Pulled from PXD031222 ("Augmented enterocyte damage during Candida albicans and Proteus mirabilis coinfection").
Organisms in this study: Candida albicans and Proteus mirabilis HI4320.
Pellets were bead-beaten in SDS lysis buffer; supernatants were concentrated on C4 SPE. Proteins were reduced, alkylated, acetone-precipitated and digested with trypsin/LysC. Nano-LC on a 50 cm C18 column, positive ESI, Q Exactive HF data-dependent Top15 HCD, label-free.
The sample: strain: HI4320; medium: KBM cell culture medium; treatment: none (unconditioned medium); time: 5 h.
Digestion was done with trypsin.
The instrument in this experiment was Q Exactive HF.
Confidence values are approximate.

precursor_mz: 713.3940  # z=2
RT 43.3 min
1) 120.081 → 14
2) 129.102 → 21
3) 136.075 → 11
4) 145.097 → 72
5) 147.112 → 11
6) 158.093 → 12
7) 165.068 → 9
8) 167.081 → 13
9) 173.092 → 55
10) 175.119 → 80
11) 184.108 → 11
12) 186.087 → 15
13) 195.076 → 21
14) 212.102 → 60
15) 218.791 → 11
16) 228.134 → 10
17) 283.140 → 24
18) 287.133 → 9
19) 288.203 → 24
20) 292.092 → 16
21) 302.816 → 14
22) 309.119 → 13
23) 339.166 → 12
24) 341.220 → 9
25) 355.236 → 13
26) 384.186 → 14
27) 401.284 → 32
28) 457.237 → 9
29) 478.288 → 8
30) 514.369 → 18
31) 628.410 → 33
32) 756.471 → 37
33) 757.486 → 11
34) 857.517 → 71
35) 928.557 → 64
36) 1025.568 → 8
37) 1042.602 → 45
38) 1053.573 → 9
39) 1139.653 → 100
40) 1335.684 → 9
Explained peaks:
145.097: a2
158.093: y1-17
173.092: b2
175.119: y1
184.108: int. NP-28
186.087: int. AN
212.102: int. NP
228.134: int. NI
283.140: int. ANP
287.133: b3
288.203: y2
341.220: int. NII
384.186: b4
401.284: y3
457.237: int. TQNI
514.369: y4
628.410: y5
756.471: y6
857.517: y7
928.557: y8
1025.568: y9-17
1042.602: y9
1139.653: y10
Peptide: TANPNATQNIIIR [very high]
Mass error: -0.1 ppm | Share of listed intensity explained: 79% | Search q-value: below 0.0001 | Taxon: Proteus mirabilis | Stretches of unproven order: T1-A2